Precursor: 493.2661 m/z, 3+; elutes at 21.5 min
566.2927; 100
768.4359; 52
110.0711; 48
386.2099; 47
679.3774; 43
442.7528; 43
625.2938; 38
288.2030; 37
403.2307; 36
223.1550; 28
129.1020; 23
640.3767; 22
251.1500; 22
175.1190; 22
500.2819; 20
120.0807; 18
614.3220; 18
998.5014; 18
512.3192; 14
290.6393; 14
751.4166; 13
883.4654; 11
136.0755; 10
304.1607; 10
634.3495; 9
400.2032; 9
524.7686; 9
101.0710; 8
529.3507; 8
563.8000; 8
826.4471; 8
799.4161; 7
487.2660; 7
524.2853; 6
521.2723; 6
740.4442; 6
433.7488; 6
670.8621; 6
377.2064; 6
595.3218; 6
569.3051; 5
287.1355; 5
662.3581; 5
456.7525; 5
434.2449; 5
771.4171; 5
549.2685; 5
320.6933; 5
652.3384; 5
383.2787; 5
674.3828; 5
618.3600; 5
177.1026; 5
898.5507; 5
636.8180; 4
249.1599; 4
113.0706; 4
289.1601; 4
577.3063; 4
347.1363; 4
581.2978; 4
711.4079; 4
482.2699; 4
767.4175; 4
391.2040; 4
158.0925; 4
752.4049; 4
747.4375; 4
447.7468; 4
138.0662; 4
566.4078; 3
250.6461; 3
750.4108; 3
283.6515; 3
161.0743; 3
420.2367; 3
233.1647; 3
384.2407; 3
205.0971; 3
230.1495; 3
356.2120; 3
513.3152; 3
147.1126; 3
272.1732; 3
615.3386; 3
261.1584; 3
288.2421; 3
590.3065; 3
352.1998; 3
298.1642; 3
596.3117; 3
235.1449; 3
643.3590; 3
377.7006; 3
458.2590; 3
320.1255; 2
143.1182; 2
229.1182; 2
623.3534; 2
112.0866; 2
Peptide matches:
  HITKDGFLYVER [0.99]
Modifications: none
Theoretical neutral mass: 1476.7725 Da
Precursor error: +2.7 ppm
Intensity explained: 54%
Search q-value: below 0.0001
Protein's organism: Akkermansia muciniphila
Matched peaks:
H immonium 110.0711
R-NH3 immonium 112.0866
F immonium 120.0807
Y immonium 136.0755
y1-NH3 158.0925
y1 175.1190
int. GF-CO 177.1026
int. GF 205.0971
a2 223.1550
int. VE 229.1182
int. TK 230.1495
int. FL-CO 233.1647
b2 251.1500
int. FL 261.1584
y4^2 283.6515
y2-NH3 287.1355
b5-H2O^2 289.1601
b5^2 298.1642
y2 304.1607
int. DGF 320.1255
b3 352.1998
y3-NH3 386.2099
b7-H2O^2 391.2040
b7^2 400.2032
y3 403.2307
b8-H2O^2 447.7468
b8^2 456.7525
int. ITKD 458.2590
parent-H2O^3 487.2660
y4-NH3 549.2685
y9^2 563.8000
y4 566.2927
b5-H2O 577.3063
b5 595.3218
y10^2 614.3220
b6 652.3384
y5-NH3 662.3581
y11^2 670.8621
y5 679.3774
a7 771.4171
b7 799.4161
y6 826.4471
y7 883.4654
y8 998.5014

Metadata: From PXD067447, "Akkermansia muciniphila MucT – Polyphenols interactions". The sample comes from Akkermansia muciniphila ATCC BAA-835. Experimental condition: strain: MucT (ATCC BAA-835); material: cells; medium: basal medium; treatment: vehicle control; time: 12 h. Cleaved with trypsin. Acquired on Orbitrap Exploris 480 with HCD.